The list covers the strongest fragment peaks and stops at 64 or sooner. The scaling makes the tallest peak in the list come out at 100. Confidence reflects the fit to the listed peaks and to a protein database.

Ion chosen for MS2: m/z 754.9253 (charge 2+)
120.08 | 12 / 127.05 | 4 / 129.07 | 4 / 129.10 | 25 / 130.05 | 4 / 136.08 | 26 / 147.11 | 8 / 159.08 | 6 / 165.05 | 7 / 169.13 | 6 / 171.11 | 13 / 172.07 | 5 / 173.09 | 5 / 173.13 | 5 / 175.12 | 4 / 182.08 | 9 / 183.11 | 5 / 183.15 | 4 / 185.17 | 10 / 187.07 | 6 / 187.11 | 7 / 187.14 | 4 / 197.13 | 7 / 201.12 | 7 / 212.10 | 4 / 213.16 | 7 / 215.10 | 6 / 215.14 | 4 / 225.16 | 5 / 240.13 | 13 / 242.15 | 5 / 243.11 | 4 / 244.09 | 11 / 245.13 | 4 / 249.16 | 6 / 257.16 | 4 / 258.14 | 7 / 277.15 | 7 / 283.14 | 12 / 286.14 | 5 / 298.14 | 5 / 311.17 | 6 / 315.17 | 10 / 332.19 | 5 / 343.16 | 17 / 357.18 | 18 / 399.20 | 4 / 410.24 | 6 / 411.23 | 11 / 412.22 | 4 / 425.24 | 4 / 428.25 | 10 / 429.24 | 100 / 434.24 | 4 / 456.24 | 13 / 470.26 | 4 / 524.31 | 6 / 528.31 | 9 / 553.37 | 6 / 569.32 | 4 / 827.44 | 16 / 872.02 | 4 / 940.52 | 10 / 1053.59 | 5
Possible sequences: {"LGADVILGGGQVPGQK": "firm, 99%"}
Calculated mass: 1507.8358 Da | Error: +0.1 ppm | Explained intensity: 54% | Protein match: Succinate-semialdehyde dehydrogenase, putative (AFUA_3G07150, Q4WWV0) | Observed mass: 1507.836 Da | Order taken from the database: L1-G2, G8-Q11, G14-Q15
Peak identities: y1 +K (147.11), y3 +GQ (332.19), y4 +P (429.24), y5 +V (528.31), y9 (827.44), y10 +L (940.52), y11 +I (1053.59), b2 +LG (171.11), b3 +A (242.15), b4 +D (357.18), b5 +V (456.24), b6 +I (569.32), y1-H2O (129.10), y2-H2O (257.16), y2-NH3 (258.14), y3-NH3 (315.17), y4-NH3 (412.22), a5 (428.25), int. GGG (172.07), int. GGQ (243.11), int. GAD (244.09), int. PGQ (283.14), int. GADV (343.16)

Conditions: Recorded for this sample: material: conidial surface peptides (trypsin shaving); medium: potato dextrose agar. Peptides were generated by digestion with trypsin. The instrument was Q Exactive HF.